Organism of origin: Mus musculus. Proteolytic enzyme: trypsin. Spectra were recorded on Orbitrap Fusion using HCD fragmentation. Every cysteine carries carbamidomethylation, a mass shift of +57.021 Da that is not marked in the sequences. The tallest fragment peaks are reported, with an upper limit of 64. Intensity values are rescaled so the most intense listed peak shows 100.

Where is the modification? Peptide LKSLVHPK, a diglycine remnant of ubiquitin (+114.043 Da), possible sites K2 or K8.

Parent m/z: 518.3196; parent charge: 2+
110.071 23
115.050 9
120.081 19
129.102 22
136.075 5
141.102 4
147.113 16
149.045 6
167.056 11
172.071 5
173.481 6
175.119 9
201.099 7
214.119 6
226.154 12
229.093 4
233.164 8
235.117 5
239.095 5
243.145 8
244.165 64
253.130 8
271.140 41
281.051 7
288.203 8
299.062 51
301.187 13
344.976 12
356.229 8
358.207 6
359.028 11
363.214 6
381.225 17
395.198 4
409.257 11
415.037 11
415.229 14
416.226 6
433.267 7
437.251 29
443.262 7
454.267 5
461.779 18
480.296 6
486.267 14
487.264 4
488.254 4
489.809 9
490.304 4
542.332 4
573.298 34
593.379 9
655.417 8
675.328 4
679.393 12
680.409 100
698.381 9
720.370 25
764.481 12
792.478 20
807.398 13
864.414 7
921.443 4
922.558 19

The signal assigned to y(2) at 244.165, y(6) at 680.409 and b(6) at 792.478 is compatible with K2 and not with K8. So it is K2: LK(+114.04)SLVHPK.

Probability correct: 0.99
Marked peaks:
  110.071 imm. H
  129.102 y(1)-H2O
  147.113 y(1)
  226.154 y(2)-H2O
  244.165 y(2)
  356.229 b(2)
  363.214 y(3)-H2O
  381.225 y(3)
  437.251 internal-SLVH
  443.262 b(3)
  461.779 y(7)^2
  480.296 y(4)
  542.332 internal-K(+114.04)SLV
  593.379 y(5)
  655.417 b(5)
  680.409 y(6)
  764.481 a(6)
  792.478 b(6)
  922.558 y(7)